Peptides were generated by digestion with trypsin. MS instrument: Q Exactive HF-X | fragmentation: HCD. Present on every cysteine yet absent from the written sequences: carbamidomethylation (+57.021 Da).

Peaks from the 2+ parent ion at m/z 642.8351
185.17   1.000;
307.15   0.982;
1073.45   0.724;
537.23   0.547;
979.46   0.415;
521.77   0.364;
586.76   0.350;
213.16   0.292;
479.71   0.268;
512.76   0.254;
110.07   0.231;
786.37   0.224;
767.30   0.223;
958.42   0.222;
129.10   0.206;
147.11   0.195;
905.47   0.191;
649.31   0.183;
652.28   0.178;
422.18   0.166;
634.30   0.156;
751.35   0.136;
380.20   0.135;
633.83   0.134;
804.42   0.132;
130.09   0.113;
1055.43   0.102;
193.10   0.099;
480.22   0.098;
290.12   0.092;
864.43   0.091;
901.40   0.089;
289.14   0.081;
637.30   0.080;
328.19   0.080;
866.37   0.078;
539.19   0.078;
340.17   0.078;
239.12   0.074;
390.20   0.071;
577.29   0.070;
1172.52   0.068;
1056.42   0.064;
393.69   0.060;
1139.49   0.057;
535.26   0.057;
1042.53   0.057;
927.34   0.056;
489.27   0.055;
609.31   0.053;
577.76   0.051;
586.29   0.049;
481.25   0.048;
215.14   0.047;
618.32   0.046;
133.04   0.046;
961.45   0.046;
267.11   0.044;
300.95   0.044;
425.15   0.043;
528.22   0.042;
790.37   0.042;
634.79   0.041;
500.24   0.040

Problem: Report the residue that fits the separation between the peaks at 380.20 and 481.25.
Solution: The observed gap, 101.05, agrees with the residue mass of threonine (T), 101.05.

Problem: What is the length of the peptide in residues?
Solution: A total of 11 residues.

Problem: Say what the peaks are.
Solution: y1 +K = 147.11, y3 +NE = 390.20, y4 +V = 489.27, y5 +E = 618.32, y7 +SV = 804.42, y8 +T = 905.47, y9 +H = 1042.53, y9^2 = 521.77, y10^2 +E = 586.29, b3 +LEH = 380.20, b4 +T = 481.25, y1-H2O = 129.10, y1-NH3 = 130.09, y9-H2O^2 = 512.76, y10-H2O^2 = 577.29, a2 = 215.14, precursor-H2O^2 = 633.83, H immonium = 110.07

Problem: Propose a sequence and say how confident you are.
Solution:
1. LEHTSVEVNEK - 0.99
Probable second peptide in the scan: LVDGDHNIDCK/2 at m/z 643.31, with b2 = 213.16, y2 = 307.15, b3 = 328.19, y3 = 422.18, b5 = 500.24, y4 = 535.26, b6 = 637.30, y5 = 649.31, b7 = 751.35, y6 = 786.37, b8 = 864.43, y7 = 901.40, y8 = 958.42, b9 = 979.46, y9 = 1073.45, b10 = 1139.49, y10 = 1172.52